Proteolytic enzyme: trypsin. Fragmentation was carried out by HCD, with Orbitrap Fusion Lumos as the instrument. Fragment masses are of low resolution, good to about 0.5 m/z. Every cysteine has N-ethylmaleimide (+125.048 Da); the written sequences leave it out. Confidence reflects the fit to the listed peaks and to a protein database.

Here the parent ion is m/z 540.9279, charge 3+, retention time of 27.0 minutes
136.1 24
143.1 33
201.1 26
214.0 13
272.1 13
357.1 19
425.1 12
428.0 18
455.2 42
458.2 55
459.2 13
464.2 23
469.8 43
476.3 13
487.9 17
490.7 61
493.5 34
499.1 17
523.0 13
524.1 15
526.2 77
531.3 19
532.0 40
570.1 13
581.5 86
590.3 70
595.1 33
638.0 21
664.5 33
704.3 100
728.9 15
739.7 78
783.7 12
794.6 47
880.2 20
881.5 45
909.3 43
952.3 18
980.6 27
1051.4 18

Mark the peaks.
y3 = 458.2, y4 = 595.1, y8 = 909.3, y8^2+ = 455.2, y9 = 980.6, y9^2+ = 490.7, y10 = 1051.4, y10^2+ = 526.2, y11^2+ = 590.3, y12^2+ = 704.3, y12^3+ = 469.8, y13^2+ = 739.7, y13^3+ = 493.5, b2 = 143.1, b3 = 214.0, b5 = 570.1, b7^2+ = 357.1, b10^2+ = 464.2, y3 isotope = 459.2

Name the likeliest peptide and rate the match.
AAACQAAGGTVHPWR
Confidence: very strong, 99%